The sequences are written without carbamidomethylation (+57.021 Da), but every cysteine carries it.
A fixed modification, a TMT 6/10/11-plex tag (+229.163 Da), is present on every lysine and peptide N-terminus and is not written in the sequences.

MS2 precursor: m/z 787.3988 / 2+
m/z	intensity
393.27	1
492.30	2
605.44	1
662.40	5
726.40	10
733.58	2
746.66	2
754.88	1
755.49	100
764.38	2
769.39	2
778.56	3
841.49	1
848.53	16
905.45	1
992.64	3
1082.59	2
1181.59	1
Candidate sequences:
* YVLQDGSPYM(+15.99)R, probability 99%
Chemical formula: C67[13C]4H109N16[15N]O21S
Calculated monoisotopic mass: 1572.7809 Da
Error: +1.4 ppm
Matched intensity: 22%
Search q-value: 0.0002
Organism: Homo sapiens
Precursor neutral mass: 1572.783 Da
Stretches of unproven order: V2-L3, Q4-D5, G6-S7, P8-R11
Matched peaks: {"393.27": "b1", "605.44": "b3", "726.40": "y6", "778.56": "parent-18^2", "848.53": "b5", "992.64": "b7"}

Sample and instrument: The sample was sourced from Homo sapiens. Experimental condition: run type: fraction series; strain: Jurkat; material: cells; health: T-cell acute lymphoblastic leukemia cell line; time: 4 hours; tmt channels: vehicle (DMSO) x3, ALV1 1 µM, ALV2 1 µM; fraction: 15. The proteins underwent trypsin digestion. Fragment spectra were generated by CID and measured on Orbitrap Fusion Lumos. The fragment scans are low resolution (about ±0.5 m/z).